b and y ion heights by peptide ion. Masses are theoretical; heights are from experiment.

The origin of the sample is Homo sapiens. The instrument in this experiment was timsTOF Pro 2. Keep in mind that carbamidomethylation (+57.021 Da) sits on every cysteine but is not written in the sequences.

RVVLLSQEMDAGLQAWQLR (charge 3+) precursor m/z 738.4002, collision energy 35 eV
401.222 565 y6^2+
416.262 445 y3
463.277 255 b8^2+
468.329 271 b4
521.793 429 y9^2+
581.413 999 b5
586.311 375 b10^2+
602.341 386 y4
668.445 467 b6
673.378 532 y5
770.911 223 b14^2+
796.504 353 b7
801.437 386 y6
925.547 271 b8
971.542 76 y8
1042.579 174 y9
1171.614 136 b10
1299.673 288 b12

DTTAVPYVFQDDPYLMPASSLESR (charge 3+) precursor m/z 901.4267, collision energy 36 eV
318.130 192 b3
389.167 925 b4
391.194 192 y3
423.719 468 y8^2+
488.235 713 b5
489.240 777 y9^2+
504.278 145 y4
545.782 145 y10^2+
585.288 155 b6
591.310 219 y5
675.840 299 y12^2+
678.342 172 y6
733.353 135 y13^2+
748.351 239 b7
749.379 289 y7
846.432 999 y8
847.420 582 b8
854.896 172 y15^2+
928.430 249 y16^2+
977.472 256 y9
994.488 198 b9
1059.496 165 y18^2+
1090.556 161 y10
1108.022 397 y19^2+
1122.547 40 b10
1157.557 192 y20^2+
1253.620 135 y11
1350.672 158 y12
1352.600 135 b12
1580.726 182 y14
1612.717 77 b14

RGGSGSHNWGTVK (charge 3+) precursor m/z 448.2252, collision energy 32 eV
320.152 266 b7^2+
347.229 259 y3
352.690 640 y6^2+
377.173 309 b8^2+
404.250 39 y4
415.205 297 b5
493.246 131 y9^2+
498.723 162 b10^2+
502.237 999 b6
590.330 440 y5
639.296 536 b7
704.373 212 y6
753.339 239 b8

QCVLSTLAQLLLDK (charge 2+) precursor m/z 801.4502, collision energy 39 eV
289.096 678 b2
375.224 999 y3
388.165 562 b3
488.308 178 y4
501.249 955 b4
588.281 330 b5
601.392 776 y5
729.451 624 y6
800.488 428 y7
802.413 80 b7
873.450 80 b8
913.572 366 y8
1001.508 606 b9
1014.619 687 y9
1101.651 473 y10
1114.593 419 b10
1214.735 473 y11
1313.804 812 y12
1455.788 80 b13
1473.834 490 y13

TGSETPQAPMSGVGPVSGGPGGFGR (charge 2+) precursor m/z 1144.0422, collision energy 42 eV
476.199 111 b5
772.347 999 b8
791.379 654 y9
987.501 111 y11
1143.591 111 y13
1144.494 148 b12
1243.562 259 b13
1515.737 728 y17

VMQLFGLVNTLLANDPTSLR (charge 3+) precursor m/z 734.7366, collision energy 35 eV
359.175 740 b3
472.259 617 b4
573.336 900 y5
619.327 148 b5
688.362 752 y6
789.433 641 b7
792.441 530 y15^2+
802.405 789 y7
873.442 876 y8
888.501 617 b8
986.527 999 y9
986.547 296 y18^2+
1002.544 691 b9
1099.611 666 y10
1200.658 900 y11
1314.701 136 y12

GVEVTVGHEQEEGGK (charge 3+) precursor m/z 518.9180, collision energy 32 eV
261.156 384 y3
390.198 553 y4
457.204 538 y8^2+
485.715 584 y9^2+
519.241 369 y5
535.249 323 y10^2+
583.278 230 b11^2+
585.773 999 y11^2+
647.299 469 y6
699.828 369 y13^2+
776.342 630 y7
913.401 192 y8
970.422 100 y9
1069.491 430 y10

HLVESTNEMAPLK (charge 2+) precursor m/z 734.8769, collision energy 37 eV
251.150 818 b2
260.197 999 y2
350.219 828 b3
357.250 723 y3
428.287 209 y4
479.261 323 b4
667.341 571 b6
688.370 333 y6
781.384 190 b7
802.413 342 y7
910.427 438 b8
990.492 771 y9
1041.467 495 b9
1112.504 466 b10
1119.535 514 y10
1218.604 342 y11
1331.688 86 y12

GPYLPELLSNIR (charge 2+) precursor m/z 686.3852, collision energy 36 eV
318.145 377 b3
431.229 683 b4
489.278 324 y4
602.362 552 y5
657.324 456 b6
715.446 745 y6
844.489 719 y7
941.541 999 y8
1054.625 88 y9

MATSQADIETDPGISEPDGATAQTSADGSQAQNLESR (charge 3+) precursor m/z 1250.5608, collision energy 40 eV
391.194 683 y3
618.321 79 y5
705.287 841 b7
732.340 999 y14^2+
796.369 657 y15^2+
817.416 324 y7
917.930 561 y18^2+
945.475 105 y8
946.441 508 y19^2+
1048.462 517 b10
1052.480 386 y21^2+
1089.528 464 y10
1160.518 692 y23^2+
1163.489 272 b11
1204.555 552 y11
1245.571 868 y25^2+
1294.097 719 y26^2+
1351.610 430 y27^2+
1430.647 114 b14
1680.259 552 y33^2+

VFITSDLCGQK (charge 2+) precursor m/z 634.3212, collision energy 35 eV
247.144 999 b2
492.223 732 y4
605.308 232 y5
720.334 569 y6
807.367 755 y7
908.414 895 y8
1021.498 488 y9

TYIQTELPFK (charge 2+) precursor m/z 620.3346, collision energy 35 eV
265.118 786 b2
391.234 562 y3
504.318 999 y4
506.261 524 b4
633.361 572 y5
734.408 514 y6
736.351 630 b6
862.467 757 y7
975.551 669 y8
1138.614 427 y9